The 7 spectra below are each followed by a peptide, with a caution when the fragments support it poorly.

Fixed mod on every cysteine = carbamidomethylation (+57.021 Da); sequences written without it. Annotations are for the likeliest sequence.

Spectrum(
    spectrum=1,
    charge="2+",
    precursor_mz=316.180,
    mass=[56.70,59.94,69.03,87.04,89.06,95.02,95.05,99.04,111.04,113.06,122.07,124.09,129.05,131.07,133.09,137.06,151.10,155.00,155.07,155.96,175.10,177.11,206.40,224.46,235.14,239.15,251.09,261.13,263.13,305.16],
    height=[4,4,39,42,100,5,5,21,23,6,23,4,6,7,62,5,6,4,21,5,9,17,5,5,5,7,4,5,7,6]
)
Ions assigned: no ion series assigned
Proposed sequence: unidentified

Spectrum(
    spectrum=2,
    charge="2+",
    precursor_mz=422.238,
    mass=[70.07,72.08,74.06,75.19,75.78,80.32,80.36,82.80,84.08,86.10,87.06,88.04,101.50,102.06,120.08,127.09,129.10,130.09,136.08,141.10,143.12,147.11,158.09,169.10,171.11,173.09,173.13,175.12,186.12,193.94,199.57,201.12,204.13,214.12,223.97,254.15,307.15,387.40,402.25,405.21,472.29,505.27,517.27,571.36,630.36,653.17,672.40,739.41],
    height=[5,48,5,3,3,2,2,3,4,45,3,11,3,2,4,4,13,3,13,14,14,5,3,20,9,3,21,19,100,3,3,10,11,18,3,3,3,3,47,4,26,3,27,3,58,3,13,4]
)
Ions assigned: no ion series assigned
Proposed sequence: no reliable match

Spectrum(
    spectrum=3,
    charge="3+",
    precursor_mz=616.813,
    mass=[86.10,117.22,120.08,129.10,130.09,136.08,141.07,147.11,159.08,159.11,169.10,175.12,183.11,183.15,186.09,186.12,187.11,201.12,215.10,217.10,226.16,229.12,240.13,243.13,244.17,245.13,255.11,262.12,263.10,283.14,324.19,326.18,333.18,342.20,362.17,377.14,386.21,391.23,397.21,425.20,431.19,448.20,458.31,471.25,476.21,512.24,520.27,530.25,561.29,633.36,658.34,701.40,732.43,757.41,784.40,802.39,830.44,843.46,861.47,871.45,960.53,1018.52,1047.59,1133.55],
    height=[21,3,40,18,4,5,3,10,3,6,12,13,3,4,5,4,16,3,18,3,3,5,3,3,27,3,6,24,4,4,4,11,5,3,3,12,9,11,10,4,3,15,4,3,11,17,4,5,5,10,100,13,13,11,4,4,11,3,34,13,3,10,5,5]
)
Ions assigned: no ion series assigned
Proposed sequence: not identified

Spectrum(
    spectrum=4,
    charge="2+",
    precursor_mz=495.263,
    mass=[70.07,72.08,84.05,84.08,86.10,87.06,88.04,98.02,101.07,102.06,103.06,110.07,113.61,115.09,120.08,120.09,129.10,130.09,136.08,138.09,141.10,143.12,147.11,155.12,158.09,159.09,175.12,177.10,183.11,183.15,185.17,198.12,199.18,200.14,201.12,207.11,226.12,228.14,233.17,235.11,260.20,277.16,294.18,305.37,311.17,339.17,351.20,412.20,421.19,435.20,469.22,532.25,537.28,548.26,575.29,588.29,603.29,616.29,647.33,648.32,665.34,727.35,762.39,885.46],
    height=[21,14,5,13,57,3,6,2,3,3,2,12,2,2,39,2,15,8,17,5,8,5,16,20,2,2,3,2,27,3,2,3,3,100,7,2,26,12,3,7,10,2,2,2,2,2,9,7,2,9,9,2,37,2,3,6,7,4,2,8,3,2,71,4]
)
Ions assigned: 200.14 is a2, 762.39 is y6, 86.10 is immonium L/I, 120.08 is immonium F, 537.28 is y4, 226.12 is int. PQ, 70.07 is immonium P, 147.11 is y1, 129.10 is y1-H2O, 84.08 is immonium K-NH3, 228.14 is b2, 351.20 is y3, 469.22 is int. PQWG, 648.32 is y5-NH3, 130.09 is y1-NH3, 412.20 is int. PQW, 84.05 is immonium Q-NH3, 616.29 is int. PQWGF, 101.07 is immonium Q, 198.12 is int. PQ-CO, 665.34 is y5, 87.06 is a1, 294.18 is y2, 159.09 is immonium W, 277.16 is y2-NH3
Proposed sequence: NLPQWGFK - near certain
Modified residues: none; Theoretical neutral mass: 988.5131 Da

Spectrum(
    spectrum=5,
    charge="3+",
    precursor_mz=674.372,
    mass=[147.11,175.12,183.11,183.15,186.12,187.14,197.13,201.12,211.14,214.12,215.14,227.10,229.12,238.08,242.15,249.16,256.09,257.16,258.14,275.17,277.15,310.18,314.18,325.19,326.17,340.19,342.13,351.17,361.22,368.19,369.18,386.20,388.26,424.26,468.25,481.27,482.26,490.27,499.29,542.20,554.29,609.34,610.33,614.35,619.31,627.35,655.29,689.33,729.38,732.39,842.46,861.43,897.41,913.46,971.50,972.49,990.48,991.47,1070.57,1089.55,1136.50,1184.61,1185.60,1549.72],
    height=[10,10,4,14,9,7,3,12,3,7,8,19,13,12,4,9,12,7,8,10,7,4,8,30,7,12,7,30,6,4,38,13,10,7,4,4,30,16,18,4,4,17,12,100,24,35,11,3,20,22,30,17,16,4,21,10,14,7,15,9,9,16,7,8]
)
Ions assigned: no ion series assigned
Proposed sequence: not identified

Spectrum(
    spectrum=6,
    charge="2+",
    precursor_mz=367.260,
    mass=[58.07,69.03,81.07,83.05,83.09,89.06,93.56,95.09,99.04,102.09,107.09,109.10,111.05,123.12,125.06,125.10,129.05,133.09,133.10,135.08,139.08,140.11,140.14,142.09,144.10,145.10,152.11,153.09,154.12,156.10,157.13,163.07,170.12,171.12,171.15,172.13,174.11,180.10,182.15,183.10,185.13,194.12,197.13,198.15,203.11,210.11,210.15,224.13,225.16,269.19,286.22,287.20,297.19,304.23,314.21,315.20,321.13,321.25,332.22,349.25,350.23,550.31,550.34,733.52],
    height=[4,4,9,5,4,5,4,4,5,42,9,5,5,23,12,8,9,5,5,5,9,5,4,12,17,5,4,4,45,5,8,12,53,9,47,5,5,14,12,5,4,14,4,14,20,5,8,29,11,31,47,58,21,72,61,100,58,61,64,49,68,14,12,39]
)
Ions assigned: no ion series assigned
Proposed sequence: no confident match

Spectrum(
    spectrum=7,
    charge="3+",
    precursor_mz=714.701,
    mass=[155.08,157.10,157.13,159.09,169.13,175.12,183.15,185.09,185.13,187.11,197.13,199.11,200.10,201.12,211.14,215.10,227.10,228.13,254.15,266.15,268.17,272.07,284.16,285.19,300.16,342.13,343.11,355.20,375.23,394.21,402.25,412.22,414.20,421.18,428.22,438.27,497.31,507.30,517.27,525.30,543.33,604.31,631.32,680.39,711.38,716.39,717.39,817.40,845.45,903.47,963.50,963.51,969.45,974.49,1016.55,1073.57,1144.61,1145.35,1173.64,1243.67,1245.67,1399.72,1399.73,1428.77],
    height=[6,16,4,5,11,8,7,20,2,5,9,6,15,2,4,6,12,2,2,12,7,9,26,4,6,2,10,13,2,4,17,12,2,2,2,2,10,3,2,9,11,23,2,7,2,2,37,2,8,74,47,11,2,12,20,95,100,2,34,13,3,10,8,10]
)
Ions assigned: 963.50 is y8, 1173.64 is y10, 200.10 is b3, 543.33 is y4, 1399.73 is y12, 680.39 is y5, 159.09 is immonium W, 969.45 is b10
Proposed sequence: GAALDVTDPEPLPADHPLWK - likely

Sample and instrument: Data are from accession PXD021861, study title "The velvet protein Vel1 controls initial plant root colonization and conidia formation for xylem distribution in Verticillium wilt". The biological source of the sample is Verticillium dahliae JR2. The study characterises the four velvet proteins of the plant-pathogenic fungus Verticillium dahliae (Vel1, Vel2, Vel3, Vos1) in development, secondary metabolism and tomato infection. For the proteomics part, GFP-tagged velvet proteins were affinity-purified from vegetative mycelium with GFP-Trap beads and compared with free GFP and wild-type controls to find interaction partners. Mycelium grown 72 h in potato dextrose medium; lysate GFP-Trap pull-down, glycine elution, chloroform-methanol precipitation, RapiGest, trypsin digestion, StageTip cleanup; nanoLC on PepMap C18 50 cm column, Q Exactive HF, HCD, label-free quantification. Cleavage enzyme: trypsin. The instrument was Q Exactive HF. Where isotope peaks gave a fragment's charge, it was converted to its singly charged m/z.